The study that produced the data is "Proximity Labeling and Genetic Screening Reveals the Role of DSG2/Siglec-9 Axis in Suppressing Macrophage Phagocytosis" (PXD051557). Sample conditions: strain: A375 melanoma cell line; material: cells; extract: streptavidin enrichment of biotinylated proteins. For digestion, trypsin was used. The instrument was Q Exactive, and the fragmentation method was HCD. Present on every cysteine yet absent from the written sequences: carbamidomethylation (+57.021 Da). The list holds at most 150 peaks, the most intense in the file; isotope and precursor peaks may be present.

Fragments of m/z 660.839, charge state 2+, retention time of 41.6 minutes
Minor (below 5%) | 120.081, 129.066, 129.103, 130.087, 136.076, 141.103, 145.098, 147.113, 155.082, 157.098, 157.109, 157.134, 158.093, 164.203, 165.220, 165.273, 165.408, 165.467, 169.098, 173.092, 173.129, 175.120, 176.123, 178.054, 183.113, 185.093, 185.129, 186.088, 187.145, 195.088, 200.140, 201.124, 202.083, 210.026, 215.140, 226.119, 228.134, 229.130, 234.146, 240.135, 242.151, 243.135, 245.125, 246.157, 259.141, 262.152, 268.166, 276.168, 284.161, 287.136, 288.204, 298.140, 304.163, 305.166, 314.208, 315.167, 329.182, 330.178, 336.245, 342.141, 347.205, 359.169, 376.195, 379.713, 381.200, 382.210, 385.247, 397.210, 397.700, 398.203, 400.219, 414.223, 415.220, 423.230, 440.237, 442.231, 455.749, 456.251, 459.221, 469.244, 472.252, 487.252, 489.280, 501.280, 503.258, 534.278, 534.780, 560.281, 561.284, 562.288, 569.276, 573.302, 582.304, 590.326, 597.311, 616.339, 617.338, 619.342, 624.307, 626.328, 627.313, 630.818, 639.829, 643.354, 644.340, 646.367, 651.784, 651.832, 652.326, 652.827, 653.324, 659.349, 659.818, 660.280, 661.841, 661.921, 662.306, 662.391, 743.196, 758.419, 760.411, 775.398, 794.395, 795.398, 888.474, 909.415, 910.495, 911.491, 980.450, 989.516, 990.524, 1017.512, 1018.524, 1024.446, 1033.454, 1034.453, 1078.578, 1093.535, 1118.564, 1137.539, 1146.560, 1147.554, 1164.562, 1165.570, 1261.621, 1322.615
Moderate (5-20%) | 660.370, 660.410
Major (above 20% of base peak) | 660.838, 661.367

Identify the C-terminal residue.
Arginine, R.

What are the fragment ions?
120.081 → Imm-F
157.109 → y1-H2O
158.093 → y1-NH3
175.120 → y1
176.123 → y1 iso1
287.136 → y2-NH3
304.163 → y2
305.166 → y2 iso1
646.367 → b6
651.832 → p-H2O++
652.326 → p-NH3++
652.827 → p-NH3++ iso1
653.324 → p-NH3++ iso2
660.838 → p++
760.411 → b7
888.474 → b8
909.415 → y7
980.450 → y8
989.516 → a9
990.524 → a9 iso1
1017.512 → b9
1018.524 → b9 iso1
1093.535 → y9
1118.564 → a10
1146.560 → b10
1147.554 → b10 iso1
1164.562 → y10
1165.570 → y10 iso1

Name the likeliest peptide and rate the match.
RALASFNQEER
Chance of being right: 0.99

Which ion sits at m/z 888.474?
The peak at m/z 888.474 is the ion b8, which here means the first 8 residues (RALASFNQ), charge 1+.